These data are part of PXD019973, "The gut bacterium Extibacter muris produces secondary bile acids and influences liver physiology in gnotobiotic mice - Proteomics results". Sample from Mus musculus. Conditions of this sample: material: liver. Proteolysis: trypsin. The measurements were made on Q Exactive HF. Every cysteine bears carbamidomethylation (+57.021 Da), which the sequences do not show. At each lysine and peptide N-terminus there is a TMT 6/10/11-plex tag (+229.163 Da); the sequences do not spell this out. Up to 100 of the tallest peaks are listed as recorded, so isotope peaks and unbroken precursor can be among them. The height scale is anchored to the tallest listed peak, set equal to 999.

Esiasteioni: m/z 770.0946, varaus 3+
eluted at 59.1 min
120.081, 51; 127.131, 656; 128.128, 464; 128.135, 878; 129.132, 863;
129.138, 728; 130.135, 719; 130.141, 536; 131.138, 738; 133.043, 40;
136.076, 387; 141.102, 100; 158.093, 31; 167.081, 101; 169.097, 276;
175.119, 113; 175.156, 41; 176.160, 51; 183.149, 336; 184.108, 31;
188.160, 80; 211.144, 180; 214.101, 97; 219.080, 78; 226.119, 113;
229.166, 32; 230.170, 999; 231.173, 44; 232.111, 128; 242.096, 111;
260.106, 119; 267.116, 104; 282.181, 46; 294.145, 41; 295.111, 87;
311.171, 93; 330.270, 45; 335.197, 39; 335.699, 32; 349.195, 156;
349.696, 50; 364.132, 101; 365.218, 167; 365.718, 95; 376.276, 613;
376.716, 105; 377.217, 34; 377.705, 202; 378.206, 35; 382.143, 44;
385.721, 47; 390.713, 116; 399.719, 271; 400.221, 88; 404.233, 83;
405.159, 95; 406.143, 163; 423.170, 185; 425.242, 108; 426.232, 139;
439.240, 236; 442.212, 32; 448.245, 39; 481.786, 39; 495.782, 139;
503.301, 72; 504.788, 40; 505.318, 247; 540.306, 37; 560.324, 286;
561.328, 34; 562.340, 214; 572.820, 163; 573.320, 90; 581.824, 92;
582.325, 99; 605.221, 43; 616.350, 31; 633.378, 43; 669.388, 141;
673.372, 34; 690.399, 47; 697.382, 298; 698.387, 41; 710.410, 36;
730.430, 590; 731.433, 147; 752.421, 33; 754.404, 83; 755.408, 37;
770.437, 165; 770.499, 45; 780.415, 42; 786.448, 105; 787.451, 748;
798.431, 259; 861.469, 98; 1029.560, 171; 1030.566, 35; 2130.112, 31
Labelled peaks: 376.276 y1+ +K, 505.318 y2+ +E, 633.378 y3+ +Q, 730.430 y4+ +P, 861.469 y5+ +M, 1029.560 y7+ +PA, 404.233 b2+ +SS, 503.301 b3+ +V, 560.324 b4+ +G, 697.382 b5+ +H, 349.195 b5++, 798.431 b6+ +T, 399.719 b6++, 448.245 b7++ +P, 504.788 b8++ +I, 540.306 b9++ +A, 616.350 y3-NH3+, 780.415 b6-H2O+, 390.713 b6-H2O++, 439.240 b7-H2O++, 495.782 b8-H2O++, 581.824 b10-H2O++, 669.388 a5+, 770.437 a6+, 282.181 int PIA, 230.170 whole tag, 127.131 reporter ion, 128.128 reporter ion, 128.135 reporter ion, 129.132 reporter ion, 129.138 reporter ion, 130.135 reporter ion, 130.141 reporter ion, 131.138 reporter ion, 231.173 whole tag isotope, 349.696 b5++ isotope, 400.221 b6++ isotope, 561.328 b4+ isotope, 582.325 b10-H2O++ isotope, 698.387 b5+ isotope, 731.433 y4+ isotope, 1030.566 y7+ isotope
Likeliest peptide: SSVGHTPIATVPAMPQEK
Est. probability: 99%
Competing matches: none
Modified residues: only the fixed ones
Elemental formula: C96[13C]8H172N24[15N]2O30S
Calculated monoisotopic mass: 2307.2662 Da
Precursor mass error: -1.9 ppm
Explained intensity: 65%
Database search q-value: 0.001
Protein match: Ribosome-binding protein 1 (Rrbp1, Q99PL5)
Neutral mass: 2307.262 Da
Termini: one end was not made by the enzyme